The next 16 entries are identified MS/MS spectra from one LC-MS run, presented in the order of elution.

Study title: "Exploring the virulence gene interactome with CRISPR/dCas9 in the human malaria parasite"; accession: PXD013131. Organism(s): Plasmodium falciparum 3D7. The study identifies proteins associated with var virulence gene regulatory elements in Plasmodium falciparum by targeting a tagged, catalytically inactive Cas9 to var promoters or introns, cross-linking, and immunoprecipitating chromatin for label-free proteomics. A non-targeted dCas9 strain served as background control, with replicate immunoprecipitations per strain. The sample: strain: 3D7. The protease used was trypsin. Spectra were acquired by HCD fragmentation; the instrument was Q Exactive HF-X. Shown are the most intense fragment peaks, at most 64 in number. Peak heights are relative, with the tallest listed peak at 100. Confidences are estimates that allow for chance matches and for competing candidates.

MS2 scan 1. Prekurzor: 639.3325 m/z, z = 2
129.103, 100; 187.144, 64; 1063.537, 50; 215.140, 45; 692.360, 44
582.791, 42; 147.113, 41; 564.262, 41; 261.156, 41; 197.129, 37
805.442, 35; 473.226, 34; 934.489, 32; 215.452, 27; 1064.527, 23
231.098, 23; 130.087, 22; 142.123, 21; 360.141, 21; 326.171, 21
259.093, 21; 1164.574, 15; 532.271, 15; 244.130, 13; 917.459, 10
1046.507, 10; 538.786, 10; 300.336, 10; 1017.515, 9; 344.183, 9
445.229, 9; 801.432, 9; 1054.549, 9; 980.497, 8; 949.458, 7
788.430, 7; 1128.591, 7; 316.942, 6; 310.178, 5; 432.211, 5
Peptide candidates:
1) LTEEIKSSENK | almost certain, 99%
What each peak is:
129.103: y(1)-H2O
187.144: a(2)
1063.537: y(9)
215.140: b(2)
692.360: y(6)
582.791: y(10)++
147.113: y(1)
564.262: y(5)
261.156: y(2)
197.129: b(2)-H2O
805.442: y(7)
473.226: b(4)
934.489: y(8)
231.098: int(TE)
130.087: y(1)-NH3
360.141: int(TEE)
326.171: b(3)-H2O
259.093: int(EE)
1164.574: y(10)
532.271: y(9)++
244.130: y(2)-NH3
917.459: y(8)-NH3
1046.507: y(9)-NH3
1017.515: b(9)
344.183: b(3)
445.229: a(4)
801.432: b(7)
432.211: int(KSSE)

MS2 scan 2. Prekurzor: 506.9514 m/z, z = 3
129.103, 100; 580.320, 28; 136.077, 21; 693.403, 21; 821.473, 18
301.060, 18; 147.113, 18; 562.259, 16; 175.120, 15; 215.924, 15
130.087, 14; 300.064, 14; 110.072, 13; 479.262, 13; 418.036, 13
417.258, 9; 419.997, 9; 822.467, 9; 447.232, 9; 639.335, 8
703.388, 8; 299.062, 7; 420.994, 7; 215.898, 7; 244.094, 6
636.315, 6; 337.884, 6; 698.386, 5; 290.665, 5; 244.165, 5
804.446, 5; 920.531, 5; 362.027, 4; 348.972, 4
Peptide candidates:
1) LKDQNVQIYNKR | almost certain, 99%
What each peak is:
580.320: y(4)
136.077: imm. Y
693.403: y(5)
821.473: y(6)
175.120: y(1)
417.258: y(3)
639.335: y(10)++
703.388: y(11)++
698.386: b(6)
290.665: y(4)++
804.446: y(6)-NH3
920.531: y(7)

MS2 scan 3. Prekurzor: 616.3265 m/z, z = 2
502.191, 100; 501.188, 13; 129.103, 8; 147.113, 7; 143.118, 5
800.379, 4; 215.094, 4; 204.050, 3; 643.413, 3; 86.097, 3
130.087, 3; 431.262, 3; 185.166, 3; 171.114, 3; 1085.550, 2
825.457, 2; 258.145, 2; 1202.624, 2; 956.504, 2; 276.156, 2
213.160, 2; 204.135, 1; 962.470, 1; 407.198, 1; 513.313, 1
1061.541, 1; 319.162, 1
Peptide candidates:
1) GIVSRPSQMEK | almost certain, 99%
What each peak is:
129.103: y(1)-H2O
147.113: y(1)
143.118: a(2)
86.097: imm. L/I
130.087: y(1)-NH3
171.114: b(2)
1085.550: b(10)
825.457: b(8)
258.145: y(2)-H2O
956.504: b(9)
276.156: y(2)
962.470: y(8)
407.198: y(3)
513.313: b(5)
1061.541: y(9)

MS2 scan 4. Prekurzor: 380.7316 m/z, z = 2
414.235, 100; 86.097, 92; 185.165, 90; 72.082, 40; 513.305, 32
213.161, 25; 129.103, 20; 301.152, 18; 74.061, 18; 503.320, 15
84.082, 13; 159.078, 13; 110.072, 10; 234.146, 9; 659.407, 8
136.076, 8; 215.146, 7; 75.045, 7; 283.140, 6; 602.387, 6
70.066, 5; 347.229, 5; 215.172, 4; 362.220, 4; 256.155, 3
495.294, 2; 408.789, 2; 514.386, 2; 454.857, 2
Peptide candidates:
1) TGVGVLSK | almost certain, 98%
What each peak is:
414.235: b(5)
86.097: imm. L/I
185.165: int(VL-CO)
72.082: imm. V
213.161: int(VL)
129.103: y(1)-H2O
74.061: a(1)
503.320: y(5)
84.082: imm. K-NH3
159.078: b(2)
234.146: y(2)
659.407: y(7)
602.387: y(6)
347.229: y(3)

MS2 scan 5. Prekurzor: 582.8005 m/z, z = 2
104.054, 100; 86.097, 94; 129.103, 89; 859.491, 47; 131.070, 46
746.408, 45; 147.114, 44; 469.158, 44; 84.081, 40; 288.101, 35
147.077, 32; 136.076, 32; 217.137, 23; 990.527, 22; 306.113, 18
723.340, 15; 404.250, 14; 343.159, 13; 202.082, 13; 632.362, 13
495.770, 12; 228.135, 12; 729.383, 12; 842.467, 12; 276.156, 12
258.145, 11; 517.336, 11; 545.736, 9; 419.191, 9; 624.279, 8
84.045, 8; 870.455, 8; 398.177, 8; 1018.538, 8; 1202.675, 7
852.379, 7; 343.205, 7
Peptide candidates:
1) SSMLNDLKEK | almost certain, 99%
What each peak is:
104.054: imm. M
86.097: imm. L/I
129.103: y(1)-H2O
859.491: y(7)
746.408: y(6)
147.114: y(1)
84.081: imm. K-NH3
288.101: b(3)-H2O
147.077: a(2)
990.527: y(8)
306.113: b(3)
404.250: y(3)
343.159: int(LND)
632.362: y(5)
495.770: y(8)++
228.135: int(LN)
729.383: y(6)-NH3
842.467: y(7)-NH3
276.156: y(2)
258.145: y(2)-H2O
517.336: y(4)
84.045: imm. E-H2O

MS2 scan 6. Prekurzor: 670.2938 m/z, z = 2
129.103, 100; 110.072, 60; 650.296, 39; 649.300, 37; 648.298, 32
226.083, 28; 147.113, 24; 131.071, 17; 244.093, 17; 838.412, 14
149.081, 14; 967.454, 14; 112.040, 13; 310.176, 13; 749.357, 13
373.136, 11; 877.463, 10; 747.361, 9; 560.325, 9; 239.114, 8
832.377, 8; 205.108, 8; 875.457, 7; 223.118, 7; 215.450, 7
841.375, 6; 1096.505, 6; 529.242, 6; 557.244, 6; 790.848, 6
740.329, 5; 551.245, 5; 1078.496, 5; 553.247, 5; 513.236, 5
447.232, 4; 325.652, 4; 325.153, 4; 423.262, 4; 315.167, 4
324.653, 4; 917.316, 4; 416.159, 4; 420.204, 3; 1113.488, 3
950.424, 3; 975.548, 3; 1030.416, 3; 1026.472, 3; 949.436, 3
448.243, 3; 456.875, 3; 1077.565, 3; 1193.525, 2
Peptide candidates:
1) (ac)-SNEEYDHLYK | almost certain, 99%
What each peak is:
129.103: y(1)-H2O
110.072: imm. H
226.083: b(2)-H2O
147.113: y(1)
244.093: b(2)
838.412: y(6)
967.454: y(7)
310.176: y(2)
373.136: b(3)
560.325: y(4)
1096.505: y(8)
529.242: int(YDHL)
1078.496: y(8)-H2O
423.262: y(3)
416.159: int(YDH)
950.424: y(7)-NH3
1030.416: b(8)
949.436: y(7)-H2O
1193.525: y(9)-NH3

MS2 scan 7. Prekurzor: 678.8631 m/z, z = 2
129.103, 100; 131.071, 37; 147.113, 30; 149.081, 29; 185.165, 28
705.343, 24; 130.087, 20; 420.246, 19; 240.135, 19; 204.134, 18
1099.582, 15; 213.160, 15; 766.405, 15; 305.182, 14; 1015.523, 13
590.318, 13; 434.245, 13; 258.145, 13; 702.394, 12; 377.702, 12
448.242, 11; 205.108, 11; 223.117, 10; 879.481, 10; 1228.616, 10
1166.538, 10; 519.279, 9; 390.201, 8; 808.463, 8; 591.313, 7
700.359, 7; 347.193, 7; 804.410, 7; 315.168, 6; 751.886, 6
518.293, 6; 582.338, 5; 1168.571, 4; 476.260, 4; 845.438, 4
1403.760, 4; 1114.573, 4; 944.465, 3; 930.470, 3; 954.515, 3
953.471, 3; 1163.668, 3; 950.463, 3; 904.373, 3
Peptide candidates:
1) KEGYITFNVTGK | almost certain, 99%
What each peak is:
129.103: y(1)-H2O
147.113: y(1)
130.087: y(1)-NH3
240.135: b(2)-H2O
204.134: y(2)
1099.582: y(10)
766.405: y(7)
305.182: y(3)
258.145: b(2)
879.481: y(8)
1228.616: y(11)
591.313: b(5)
315.168: b(3)
518.293: y(5)
953.471: b(8)

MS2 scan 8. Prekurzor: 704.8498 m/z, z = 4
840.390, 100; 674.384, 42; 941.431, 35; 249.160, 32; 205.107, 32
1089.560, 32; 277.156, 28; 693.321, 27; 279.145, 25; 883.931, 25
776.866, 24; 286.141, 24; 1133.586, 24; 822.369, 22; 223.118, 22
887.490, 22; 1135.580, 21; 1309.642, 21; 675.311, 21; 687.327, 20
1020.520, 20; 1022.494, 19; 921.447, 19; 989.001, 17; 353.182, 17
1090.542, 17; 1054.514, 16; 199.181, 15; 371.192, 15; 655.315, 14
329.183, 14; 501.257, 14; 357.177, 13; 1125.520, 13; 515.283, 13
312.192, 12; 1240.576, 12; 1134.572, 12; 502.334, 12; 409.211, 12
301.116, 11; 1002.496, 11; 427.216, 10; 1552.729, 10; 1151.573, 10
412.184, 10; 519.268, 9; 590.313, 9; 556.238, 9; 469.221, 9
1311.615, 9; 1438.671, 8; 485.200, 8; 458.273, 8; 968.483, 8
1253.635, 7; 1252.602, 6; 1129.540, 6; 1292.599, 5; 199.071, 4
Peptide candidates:
1) KNEYGTFPITINEGYSDNVGDNKLK | almost certain, 99%
What each peak is:
840.390: b(7)
674.384: y(6)
1089.560: y(10)
693.321: b(6)
883.931: y(16)++
776.866: y(14)++
822.369: b(7)-H2O
887.490: y(8)
1309.642: y(12)
675.311: b(6)-H2O
989.001: y(18)++
655.315: y(12)++
329.183: y(6)-NH3++
357.177: int(INE)
312.192: int(PIT)
502.334: y(4)
301.116: int(NEG)
1552.729: y(14)
1151.573: b(10)
412.184: b(7)-NH3++
469.221: b(8)++
1438.671: y(13)
1252.602: y(11)
1292.599: y(12)-NH3

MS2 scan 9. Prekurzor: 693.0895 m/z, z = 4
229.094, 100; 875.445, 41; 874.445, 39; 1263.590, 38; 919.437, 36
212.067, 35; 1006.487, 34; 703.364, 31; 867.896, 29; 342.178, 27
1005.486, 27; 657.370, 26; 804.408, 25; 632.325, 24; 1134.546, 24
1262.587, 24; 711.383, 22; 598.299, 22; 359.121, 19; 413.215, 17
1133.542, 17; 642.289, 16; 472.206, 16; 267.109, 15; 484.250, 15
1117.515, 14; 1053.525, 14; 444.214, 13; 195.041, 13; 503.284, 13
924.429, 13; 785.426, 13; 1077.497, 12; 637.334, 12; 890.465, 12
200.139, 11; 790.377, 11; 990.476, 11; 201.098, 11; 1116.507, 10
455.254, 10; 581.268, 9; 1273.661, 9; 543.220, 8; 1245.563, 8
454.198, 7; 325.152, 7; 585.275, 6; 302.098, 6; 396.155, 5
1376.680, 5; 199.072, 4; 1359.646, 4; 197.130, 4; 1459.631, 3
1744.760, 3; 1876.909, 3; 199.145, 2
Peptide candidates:
1) HEEFVNNKYVVYGLSADTAEDQLK | almost certain, 99%
What each peak is:
919.437: y(8)
703.364: y(6)
804.408: y(7)
632.325: y(5)
642.289: b(5)
267.109: b(2)
503.284: y(4)
1077.497: y(10)
790.377: b(13)++
990.476: y(9)
581.268: b(9)++
543.220: b(4)
396.155: b(3)
Looks chimeric with: NNIGADDIEQMYLNAHEK [z=3] - b(2) 229.094, b(3) 342.178, y(3) 413.215, y(4) 484.250, y(6) 711.383, y(7) 874.445, y(8) 1005.486, y(9) 1133.542, y(10) 1262.587

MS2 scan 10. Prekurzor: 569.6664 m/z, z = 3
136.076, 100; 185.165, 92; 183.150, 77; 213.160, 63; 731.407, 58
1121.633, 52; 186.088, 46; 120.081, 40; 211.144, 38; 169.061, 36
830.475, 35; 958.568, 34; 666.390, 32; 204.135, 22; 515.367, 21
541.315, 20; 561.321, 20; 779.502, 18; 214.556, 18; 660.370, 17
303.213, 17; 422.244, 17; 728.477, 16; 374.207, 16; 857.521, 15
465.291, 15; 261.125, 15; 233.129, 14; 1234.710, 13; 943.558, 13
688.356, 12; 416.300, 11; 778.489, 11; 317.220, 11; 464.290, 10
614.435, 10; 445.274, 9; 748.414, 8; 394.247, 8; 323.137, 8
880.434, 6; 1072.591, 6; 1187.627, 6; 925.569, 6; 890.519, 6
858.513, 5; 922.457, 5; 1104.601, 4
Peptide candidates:
1) VLYPIYTENVVLKR | almost certain, 99%
What each peak is:
136.076: imm. Y
185.165: a(2)
183.150: int(PI-CO)
213.160: b(2)
731.407: b(6)-H2O
1121.633: y(9)
211.144: int(PI)
958.568: y(8)
666.390: y(11)++
515.367: y(4)
561.321: y(9)++
303.213: y(2)
728.477: y(6)
374.207: int(LYP)
857.521: y(7)
261.125: int(YP)
233.129: int(YP-CO)
1234.710: y(10)
416.300: y(3)
614.435: y(5)
1104.601: y(9)-NH3

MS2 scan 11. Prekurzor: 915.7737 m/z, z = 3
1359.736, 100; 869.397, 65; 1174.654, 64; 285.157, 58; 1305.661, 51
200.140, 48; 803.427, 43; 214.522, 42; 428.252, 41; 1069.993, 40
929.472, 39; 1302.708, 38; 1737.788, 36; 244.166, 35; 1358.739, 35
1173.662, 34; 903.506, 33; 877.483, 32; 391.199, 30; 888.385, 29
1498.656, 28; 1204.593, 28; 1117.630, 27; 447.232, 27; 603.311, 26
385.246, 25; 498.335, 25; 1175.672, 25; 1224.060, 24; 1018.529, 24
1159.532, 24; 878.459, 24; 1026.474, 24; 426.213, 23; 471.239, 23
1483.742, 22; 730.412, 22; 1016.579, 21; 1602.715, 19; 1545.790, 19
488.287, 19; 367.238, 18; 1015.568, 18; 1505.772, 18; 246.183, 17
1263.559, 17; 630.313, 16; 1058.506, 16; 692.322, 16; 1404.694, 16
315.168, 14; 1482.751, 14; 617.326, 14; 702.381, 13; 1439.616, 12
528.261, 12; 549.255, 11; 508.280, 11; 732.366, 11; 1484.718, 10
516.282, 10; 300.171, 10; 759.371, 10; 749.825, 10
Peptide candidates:
1) IGKESDEEPFMFSENKFLENQVK | highly likely, 90%
What each peak is:
428.252: b(4)
929.472: y(15)++
877.483: y(7)
888.385: b(8)
1224.060: y(20)++
1159.532: y(19)++
1483.742: y(12) isotope
730.412: y(6)
488.287: y(4)
246.183: y(2)
1263.559: b(11)
630.313: b(6)
1058.506: y(17)++
1482.751: y(12)
617.326: y(5)

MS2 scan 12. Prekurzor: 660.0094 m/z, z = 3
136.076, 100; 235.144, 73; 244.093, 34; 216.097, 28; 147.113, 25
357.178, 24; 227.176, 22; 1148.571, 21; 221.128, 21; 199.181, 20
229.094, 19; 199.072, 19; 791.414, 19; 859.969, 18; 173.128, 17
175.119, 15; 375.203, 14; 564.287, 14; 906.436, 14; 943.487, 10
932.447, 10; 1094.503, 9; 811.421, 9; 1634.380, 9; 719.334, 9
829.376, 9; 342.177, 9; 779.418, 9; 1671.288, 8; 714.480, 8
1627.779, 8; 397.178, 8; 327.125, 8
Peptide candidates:
1) NELFNLVNKDNINFQR | highly likely, 90%
What each peak is:
244.093: b(2)
216.097: a(2)
357.178: b(3)
1148.571: y(9)
791.414: y(6)
175.119: y(1)
375.203: int(LFN)
564.287: y(4)
906.436: y(7)
811.421: y(13)++
342.177: int(NIN)

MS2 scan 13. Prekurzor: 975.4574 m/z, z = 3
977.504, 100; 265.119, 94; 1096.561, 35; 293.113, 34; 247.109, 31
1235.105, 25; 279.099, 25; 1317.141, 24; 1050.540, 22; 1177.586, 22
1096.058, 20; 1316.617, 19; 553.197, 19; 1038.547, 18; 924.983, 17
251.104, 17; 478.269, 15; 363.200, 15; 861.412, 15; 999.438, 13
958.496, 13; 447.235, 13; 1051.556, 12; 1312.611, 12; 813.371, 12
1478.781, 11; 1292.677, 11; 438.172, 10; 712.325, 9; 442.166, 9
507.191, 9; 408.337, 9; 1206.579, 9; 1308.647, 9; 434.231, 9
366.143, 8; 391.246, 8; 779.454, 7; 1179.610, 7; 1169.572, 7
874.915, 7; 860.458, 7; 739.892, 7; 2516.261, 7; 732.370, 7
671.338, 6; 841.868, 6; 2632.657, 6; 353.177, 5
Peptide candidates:
1) EYYDYDNLELQWNKPNRYEIMK | highly likely, 90%
What each peak is:
265.119: a(2)
1096.561: y(17)++ isotope
293.113: b(2)
1235.105: y(19)++
279.099: int(YD)
1050.540: y(8)
1177.586: y(18)++
1096.058: y(17)++
1316.617: y(20)++
553.197: b(4)-H2O
1038.547: y(16)++
924.983: y(14)++
251.104: int(YD-CO)
1478.781: y(11)
1292.677: y(10)
438.172: b(3)-H2O
442.166: int(YYD)
391.246: y(3)
860.458: y(13)++
739.892: y(11)++

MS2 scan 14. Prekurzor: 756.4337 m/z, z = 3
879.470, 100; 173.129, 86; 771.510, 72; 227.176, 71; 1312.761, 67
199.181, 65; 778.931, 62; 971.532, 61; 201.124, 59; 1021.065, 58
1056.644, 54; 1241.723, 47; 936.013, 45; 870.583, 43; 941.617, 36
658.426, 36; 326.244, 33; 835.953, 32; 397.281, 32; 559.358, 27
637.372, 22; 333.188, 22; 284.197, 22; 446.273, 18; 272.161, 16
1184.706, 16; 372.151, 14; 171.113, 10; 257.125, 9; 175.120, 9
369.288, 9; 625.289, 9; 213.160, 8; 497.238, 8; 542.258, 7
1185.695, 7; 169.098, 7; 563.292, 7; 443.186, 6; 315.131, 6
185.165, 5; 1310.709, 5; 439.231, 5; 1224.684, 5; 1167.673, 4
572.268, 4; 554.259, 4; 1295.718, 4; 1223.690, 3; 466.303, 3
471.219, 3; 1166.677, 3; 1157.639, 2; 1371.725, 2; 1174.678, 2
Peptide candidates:
1) IIVAISNPADVVVVSARPFGSR | almost certain, 99%
What each peak is:
879.470: y(17)++
173.129: int(IS-CO)
227.176: b(2)
199.181: a(2)
778.931: y(15)++
971.532: y(19)++
201.124: int(IS)
1021.065: y(20)++
936.013: y(18)++
326.244: b(3)
835.953: y(16)++
397.281: b(4)
637.372: y(12)++
284.197: int(IVA)
272.161: int(AIS)
171.113: int(VA)
175.120: y(1)
369.288: a(4)
213.160: int(IV)
169.098: int(PA)
563.292: y(5)
185.165: int(IV-CO)
1157.639: y(11)-NH3
1174.678: y(11)

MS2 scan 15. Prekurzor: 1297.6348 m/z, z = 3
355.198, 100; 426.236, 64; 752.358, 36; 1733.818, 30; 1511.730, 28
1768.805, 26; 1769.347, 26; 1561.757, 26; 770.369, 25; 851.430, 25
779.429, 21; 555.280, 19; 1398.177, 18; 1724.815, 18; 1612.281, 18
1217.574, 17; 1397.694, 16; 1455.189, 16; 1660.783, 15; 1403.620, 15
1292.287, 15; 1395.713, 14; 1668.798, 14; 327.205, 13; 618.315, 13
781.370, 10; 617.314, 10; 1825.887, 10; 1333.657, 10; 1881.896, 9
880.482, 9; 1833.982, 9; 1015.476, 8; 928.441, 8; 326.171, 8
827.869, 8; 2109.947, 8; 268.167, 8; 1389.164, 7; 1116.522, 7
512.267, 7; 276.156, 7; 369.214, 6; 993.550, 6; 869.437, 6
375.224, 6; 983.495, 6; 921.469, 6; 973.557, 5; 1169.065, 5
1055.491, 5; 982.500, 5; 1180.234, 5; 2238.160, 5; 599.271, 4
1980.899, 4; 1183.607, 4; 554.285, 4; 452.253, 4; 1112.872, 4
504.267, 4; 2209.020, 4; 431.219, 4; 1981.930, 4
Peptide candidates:
1) (ac)-AQLAENTVLDESIQKVEVLNHNGETTSFYNEVEK | almost certain, 99%
What each peak is:
355.198: b(3)
426.236: b(4)
752.358: b(7)-H2O
1511.730: y(26)++
1768.805: y(15)
770.369: b(7)
851.430: b(8)-H2O
555.280: b(5)
1724.815: y(30)-NH3++
1217.574: y(10)
1397.694: y(24)++
1455.189: y(25)++
1403.620: y(12)
1668.798: y(29)++
327.205: a(3)
618.315: y(5)
781.370: y(6)
1881.896: y(16)
1015.476: y(8)
928.441: y(7)
827.869: y(14)++
2109.947: y(18)
1389.164: y(24)-NH3++
1116.522: y(9)
276.156: y(2)
869.437: b(8)
375.224: y(3)
1169.065: y(20)++
1055.491: y(18)++
1980.899: y(17)
504.267: y(4)
2209.020: y(19)

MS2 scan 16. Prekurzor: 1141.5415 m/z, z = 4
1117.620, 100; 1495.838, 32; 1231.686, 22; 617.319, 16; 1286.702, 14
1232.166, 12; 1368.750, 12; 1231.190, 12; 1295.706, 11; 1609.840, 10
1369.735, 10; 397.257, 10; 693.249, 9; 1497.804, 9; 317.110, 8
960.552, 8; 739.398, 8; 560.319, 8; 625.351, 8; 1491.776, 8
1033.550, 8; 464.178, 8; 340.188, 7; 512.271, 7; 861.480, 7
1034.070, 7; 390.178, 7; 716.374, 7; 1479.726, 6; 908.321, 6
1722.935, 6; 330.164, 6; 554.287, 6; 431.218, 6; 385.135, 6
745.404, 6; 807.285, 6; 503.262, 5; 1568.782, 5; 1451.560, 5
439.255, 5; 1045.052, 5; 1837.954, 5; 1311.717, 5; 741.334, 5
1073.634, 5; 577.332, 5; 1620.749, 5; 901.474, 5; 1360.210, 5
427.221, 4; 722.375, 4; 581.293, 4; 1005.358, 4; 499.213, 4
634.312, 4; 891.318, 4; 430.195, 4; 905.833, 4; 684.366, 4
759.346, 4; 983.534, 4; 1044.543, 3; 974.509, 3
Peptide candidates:
1) NSDFNDNTNNSNNMNMFQNLPATLELNPSHTIVTSIYHLK | highly likely, 90%
What each peak is:
1117.620: y(20)++
1495.838: y(13)
1231.686: y(22)++ isotope
1286.702: y(23)-NH3++
1368.750: y(24)++
1231.190: y(22)++
1609.840: y(14)
397.257: y(3)
693.249: b(6)
317.110: b(3)
960.552: y(8)
739.398: y(13)-H2O++
560.319: y(4)
1033.550: y(18)++
464.178: b(4)
512.271: int(PATLE)
861.480: y(7)
390.178: int(FQN)
908.321: b(8)
1722.935: y(15)
745.404: y(20)+++
807.285: b(7)
503.262: int(FQNL)
1451.560: b(13)
1311.717: y(11)
1073.634: y(9)
1360.210: y(24)-NH3++
1005.358: b(9)-NH3
891.318: b(8)-NH3